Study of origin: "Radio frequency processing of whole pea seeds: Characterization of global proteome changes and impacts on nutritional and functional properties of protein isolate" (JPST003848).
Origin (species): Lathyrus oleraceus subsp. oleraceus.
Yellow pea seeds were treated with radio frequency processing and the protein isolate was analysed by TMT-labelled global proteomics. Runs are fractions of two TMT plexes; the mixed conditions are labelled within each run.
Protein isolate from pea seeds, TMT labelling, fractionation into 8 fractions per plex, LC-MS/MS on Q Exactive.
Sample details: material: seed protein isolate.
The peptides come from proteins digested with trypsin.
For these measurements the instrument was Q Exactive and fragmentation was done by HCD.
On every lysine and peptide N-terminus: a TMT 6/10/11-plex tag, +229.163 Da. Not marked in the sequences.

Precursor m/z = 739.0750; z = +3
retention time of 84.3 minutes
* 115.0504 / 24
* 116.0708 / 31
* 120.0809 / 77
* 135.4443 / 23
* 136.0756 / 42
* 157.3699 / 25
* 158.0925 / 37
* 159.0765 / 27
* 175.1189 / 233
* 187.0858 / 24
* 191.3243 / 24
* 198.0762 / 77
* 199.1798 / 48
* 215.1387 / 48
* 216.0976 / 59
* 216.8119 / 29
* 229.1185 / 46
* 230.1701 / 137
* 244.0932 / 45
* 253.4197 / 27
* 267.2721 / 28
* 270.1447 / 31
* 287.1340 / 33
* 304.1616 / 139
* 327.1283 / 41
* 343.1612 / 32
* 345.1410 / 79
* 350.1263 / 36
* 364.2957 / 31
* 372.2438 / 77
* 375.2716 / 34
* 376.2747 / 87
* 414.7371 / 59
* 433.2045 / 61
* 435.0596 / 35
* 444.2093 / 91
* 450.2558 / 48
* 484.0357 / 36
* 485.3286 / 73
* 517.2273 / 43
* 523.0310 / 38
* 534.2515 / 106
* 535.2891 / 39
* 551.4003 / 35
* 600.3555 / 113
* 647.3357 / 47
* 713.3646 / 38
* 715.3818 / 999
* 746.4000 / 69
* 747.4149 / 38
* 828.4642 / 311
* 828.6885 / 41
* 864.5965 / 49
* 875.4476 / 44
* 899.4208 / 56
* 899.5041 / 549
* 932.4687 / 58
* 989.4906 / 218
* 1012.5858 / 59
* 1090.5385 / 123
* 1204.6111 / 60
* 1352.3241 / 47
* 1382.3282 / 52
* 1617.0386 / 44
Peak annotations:
175.1189: y1 +R
304.1616: y2 +E
433.2045: y3 +E
534.2515: y4 +T
647.3357: y5 +I
746.4000: y6 +V
875.4476: y7 +E
932.4687: y8 +G
989.4906: y9 +G
1090.5385: y10 +T
372.2438: b2 +AA
485.3286: b3 +L
600.3555: b4 +D
715.3818: b5 +D
828.4642: b6 +L
899.5041: b7 +A
1012.5858: b8 +I
158.0925: y1-NH3
287.1340: y2-NH3
517.2273: y4-NH3
115.0504: int GG
159.0765: int TG
215.1387: int LT
216.0976: int TGG
229.1185: int LD
244.0932: int GGE
343.1612: int GGEV
345.1410: int TGGE
230.1701: intact tag
Proposed peptides:
1. AALDDLAILTGGEVITEER [99%]
Calculated monoisotopic mass: 2214.1946 Da | Explained intensity: 72% | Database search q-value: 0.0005 | From protein: Chaperonin CPN60-like 2, mitochondrial (KIW84_045874, A0A9D5AXS5) | Position in protein: 319-337 | Species: Pisum sativum | Residues the ladder does not order: A1-A2